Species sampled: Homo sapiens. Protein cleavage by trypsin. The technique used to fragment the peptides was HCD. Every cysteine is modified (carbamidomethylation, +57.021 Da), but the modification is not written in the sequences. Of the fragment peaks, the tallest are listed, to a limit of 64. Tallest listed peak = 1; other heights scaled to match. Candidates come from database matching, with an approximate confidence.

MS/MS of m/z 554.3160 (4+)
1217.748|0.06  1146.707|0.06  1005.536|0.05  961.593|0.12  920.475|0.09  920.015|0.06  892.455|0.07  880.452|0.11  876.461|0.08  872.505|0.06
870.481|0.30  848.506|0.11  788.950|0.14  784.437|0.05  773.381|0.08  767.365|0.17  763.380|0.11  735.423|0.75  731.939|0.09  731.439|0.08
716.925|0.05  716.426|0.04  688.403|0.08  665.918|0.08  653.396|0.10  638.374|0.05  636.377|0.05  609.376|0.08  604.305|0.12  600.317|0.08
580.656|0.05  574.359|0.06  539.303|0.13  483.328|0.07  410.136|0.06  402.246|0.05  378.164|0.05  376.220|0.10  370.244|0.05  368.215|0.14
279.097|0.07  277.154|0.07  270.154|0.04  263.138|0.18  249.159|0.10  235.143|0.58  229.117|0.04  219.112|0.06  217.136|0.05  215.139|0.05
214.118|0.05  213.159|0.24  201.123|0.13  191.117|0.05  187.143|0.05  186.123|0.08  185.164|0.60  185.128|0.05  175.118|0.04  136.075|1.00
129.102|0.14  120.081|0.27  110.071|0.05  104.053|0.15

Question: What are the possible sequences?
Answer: VLYVYDMLAGKLIPVHQVR
Certainty: almost certain, 99%

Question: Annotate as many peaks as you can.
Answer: y(1) (175.118); y(3) (402.246); y(4) (539.303); y(4)++ (270.154); y(5) (638.374); y(6) (735.423); y(6)++ (368.215); y(7) (848.506); y(8) (961.593); y(10) (1146.707); y(11) (1217.748); y(11)++ (609.376); y(12)++ (665.918); y(13)++ (731.439); y(15)++ (870.481); y(15)+++ (580.656); y(16)++ (920.015); b(2) (213.159); b(3) (376.220); a(2) (185.164); int LA (185.128); int GK (186.123); int YV-CO (235.143); int LY-CO (249.159); int YV (263.138); int LY (277.154); int YD (279.097); int LAGK (370.244); int VYD (378.164); int YDM (410.136); immonium M (104.053); immonium H (110.071); immonium Y (136.075); y(13)++ isotope (731.939)

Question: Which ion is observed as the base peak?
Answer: The ion at m/z 136.075 is immonium Y, corresponding to the immonium ion of tyrosine.